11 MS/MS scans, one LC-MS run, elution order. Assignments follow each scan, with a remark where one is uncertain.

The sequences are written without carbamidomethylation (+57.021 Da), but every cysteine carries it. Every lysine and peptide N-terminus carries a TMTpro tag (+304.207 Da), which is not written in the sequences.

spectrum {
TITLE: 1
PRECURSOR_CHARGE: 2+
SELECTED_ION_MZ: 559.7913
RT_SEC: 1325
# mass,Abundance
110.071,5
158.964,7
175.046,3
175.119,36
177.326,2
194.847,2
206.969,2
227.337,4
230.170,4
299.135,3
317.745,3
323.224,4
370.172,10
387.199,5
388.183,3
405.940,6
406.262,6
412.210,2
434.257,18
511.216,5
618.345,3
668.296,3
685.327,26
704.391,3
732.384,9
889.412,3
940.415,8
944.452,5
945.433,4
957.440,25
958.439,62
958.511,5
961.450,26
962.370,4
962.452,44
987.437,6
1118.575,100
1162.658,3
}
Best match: EPSNPDR, 0.30
Peak assignments: 175.119: y1+ | 299.135: internal-PSN | 370.172: y3-NH3+ | 387.199: y3+ | 406.262: a1+ | 434.257: b1+ | 511.216: internal-PSNPD | 618.345: b3+ | 668.296: y6-NH3+ | 685.327: y6+ | 704.391: a4+ | 732.384: b4+ | 1118.575: p+

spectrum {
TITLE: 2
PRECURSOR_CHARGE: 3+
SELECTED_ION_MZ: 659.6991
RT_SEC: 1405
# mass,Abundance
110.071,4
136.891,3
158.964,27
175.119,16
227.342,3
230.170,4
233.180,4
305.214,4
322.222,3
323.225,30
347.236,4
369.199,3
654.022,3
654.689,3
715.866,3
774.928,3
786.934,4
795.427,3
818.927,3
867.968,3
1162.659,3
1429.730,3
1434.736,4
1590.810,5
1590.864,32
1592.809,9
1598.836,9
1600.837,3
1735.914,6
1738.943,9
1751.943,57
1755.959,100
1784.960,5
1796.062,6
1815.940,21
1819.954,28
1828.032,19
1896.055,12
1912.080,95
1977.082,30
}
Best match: no confident match

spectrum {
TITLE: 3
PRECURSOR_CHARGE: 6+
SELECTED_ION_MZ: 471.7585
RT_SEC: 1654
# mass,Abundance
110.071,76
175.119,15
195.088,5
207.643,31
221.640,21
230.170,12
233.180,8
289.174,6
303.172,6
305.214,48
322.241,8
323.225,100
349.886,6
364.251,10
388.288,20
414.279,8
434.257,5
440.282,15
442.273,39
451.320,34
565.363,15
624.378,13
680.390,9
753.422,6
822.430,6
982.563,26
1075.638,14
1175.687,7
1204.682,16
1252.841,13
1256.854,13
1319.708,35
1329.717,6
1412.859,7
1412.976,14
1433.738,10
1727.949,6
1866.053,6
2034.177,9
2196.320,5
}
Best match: not identified

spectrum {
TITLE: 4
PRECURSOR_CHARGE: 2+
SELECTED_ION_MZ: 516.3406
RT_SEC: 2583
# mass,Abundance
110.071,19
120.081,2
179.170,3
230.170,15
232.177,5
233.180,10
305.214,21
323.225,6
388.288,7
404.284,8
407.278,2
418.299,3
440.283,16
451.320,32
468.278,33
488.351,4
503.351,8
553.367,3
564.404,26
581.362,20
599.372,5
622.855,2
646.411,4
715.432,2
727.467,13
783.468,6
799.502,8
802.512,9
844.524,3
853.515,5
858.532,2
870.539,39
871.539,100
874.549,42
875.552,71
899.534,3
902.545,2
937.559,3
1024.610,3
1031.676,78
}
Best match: unassigned

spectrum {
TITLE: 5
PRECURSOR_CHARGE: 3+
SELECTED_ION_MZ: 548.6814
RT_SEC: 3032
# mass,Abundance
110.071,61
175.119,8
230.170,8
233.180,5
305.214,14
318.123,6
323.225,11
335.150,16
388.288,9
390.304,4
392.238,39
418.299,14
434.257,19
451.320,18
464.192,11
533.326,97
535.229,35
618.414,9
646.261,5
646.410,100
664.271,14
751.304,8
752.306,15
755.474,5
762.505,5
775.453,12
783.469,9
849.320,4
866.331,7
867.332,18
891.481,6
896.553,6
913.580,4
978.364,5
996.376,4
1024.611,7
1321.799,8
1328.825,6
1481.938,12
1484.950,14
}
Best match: no reliable match

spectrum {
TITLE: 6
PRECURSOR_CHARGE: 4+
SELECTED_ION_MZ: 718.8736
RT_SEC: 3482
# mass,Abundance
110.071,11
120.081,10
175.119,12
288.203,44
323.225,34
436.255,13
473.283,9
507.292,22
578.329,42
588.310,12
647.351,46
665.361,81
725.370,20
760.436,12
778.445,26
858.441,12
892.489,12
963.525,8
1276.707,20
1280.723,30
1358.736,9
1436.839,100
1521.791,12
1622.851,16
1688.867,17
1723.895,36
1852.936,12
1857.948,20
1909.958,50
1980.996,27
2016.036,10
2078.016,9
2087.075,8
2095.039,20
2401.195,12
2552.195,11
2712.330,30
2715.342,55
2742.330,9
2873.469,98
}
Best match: no confident match

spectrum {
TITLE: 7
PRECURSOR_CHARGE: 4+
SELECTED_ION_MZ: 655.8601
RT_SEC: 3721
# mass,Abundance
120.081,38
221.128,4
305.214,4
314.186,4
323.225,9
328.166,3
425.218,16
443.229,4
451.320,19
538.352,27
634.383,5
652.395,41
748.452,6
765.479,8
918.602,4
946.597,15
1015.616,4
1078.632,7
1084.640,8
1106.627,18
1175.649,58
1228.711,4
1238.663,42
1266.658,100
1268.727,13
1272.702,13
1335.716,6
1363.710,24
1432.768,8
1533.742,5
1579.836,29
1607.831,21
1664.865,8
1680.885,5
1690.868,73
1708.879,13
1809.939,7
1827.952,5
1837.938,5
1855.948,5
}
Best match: no peptide assigned

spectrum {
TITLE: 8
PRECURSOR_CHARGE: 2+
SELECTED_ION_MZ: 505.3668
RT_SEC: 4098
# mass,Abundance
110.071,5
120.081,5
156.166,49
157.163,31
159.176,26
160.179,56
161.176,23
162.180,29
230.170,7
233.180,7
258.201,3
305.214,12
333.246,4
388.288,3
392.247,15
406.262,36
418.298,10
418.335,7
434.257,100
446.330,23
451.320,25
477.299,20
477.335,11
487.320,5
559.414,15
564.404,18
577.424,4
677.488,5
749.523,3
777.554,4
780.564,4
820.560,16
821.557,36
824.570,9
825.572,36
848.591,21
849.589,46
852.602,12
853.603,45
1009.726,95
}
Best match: none found

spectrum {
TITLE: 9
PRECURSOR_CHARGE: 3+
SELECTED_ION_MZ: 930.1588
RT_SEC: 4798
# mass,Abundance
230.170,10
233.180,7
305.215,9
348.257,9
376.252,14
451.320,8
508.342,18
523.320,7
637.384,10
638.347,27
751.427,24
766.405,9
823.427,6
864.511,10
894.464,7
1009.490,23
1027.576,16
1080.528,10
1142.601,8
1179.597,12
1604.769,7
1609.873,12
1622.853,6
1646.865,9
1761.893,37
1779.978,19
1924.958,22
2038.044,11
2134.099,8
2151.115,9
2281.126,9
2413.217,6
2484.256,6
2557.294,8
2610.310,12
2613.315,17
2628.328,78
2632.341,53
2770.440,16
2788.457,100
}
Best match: no confident match

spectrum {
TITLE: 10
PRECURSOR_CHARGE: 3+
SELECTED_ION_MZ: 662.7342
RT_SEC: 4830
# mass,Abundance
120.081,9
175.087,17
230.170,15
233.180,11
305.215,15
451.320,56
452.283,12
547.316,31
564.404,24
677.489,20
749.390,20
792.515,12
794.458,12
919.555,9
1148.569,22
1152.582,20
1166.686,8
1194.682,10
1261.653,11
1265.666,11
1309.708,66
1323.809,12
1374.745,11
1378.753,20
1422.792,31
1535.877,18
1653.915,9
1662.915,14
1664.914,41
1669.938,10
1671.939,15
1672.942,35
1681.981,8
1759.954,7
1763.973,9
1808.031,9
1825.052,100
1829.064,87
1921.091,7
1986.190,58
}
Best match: no peptide assigned

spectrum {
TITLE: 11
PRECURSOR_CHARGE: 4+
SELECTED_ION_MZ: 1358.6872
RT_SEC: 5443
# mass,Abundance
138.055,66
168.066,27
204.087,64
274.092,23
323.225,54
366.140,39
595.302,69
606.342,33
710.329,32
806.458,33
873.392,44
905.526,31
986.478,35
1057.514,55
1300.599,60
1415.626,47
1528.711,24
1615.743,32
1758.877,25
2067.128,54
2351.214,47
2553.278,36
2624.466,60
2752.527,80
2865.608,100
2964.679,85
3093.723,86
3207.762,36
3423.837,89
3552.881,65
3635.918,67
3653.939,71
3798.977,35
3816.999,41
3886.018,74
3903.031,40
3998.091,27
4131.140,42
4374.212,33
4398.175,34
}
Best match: none found

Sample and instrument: Taxonomy: Rattus norvegicus. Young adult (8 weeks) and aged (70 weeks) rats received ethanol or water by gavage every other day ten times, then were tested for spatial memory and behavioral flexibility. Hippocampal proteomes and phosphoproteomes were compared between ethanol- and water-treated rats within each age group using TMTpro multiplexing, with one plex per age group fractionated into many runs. Sample details: material: hippocampus; time: aged (70 weeks old at start); tmt mix: ethanol gavage and water gavage rats; fraction: 4. The digestion used trypsin. Analysis was carried out on Q Exactive HF.